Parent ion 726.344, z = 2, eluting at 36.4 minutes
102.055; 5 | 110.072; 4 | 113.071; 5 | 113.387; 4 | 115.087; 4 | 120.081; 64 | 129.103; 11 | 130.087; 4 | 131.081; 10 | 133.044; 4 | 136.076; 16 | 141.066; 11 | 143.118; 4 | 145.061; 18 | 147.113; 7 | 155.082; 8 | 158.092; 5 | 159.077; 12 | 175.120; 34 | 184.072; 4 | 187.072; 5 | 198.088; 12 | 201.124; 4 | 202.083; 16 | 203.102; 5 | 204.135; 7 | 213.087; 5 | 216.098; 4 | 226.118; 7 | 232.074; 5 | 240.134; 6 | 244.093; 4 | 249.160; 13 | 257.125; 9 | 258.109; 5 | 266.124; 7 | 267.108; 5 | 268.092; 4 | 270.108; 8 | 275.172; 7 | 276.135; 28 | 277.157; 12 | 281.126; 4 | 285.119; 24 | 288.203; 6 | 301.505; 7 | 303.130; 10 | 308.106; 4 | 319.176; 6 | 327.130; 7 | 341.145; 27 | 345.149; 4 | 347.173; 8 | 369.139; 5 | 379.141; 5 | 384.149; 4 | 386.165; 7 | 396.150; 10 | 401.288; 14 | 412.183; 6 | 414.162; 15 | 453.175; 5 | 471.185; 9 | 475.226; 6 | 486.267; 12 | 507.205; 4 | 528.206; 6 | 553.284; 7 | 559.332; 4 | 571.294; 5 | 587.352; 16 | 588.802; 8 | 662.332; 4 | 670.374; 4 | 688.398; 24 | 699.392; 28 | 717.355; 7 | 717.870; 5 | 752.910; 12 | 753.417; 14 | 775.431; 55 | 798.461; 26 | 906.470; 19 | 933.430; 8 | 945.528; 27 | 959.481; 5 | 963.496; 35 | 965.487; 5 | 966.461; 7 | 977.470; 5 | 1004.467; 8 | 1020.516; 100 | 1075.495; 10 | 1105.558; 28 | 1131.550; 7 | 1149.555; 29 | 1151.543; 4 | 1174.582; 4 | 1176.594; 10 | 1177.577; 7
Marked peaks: y10 at 1020.516; y7 at 775.431; y9 at 963.496; y1 at 175.120; y11 at 1149.555; y6 at 688.398; b4-H2O at 285.119; y8 at 906.470; b2 at 145.061; b3 at 202.083; y5 at 587.352; b5-H2O at 414.162; y3 at 401.288; internal GGT-H2O at 198.088; b4 at 303.130; b6-H2O at 471.185; y11-H2O at 1131.550; y2 at 288.203; b7-H2O at 528.206; y1-NH3 at 158.092; imm. E at 102.055; internal GGT at 216.098; b3-H2O at 184.072; internal EGG at 244.093
Leading candidate: SGGTEGGMSTGELLR
ID confidence: 0.99
Modified residues: none
Explained intensity: 40%
Cleavages seen: 12 of 14
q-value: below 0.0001
Neutral mass: 1450.673 Da
Order not shown by the fragments: S1-G2, G11-E12
Probable co-eluting peptide: AGFAC(cam)FVGRPNAGK/2 at m/z 726.37, with y1 at 147.113; y2 at 204.135; y3 at 275.172; b3 at 276.135; b4 at 347.173; y5 at 486.267; b5 at 507.205; y7 at 699.392; y8 at 798.461; y9 at 945.528; b9 at 966.461; y10 at 1105.558; y11 at 1176.594

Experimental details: Material from Streptomyces peucetius subsp. caesius was analysed. The protease here was trypsin. Measured on Q Exactive HF (HCD).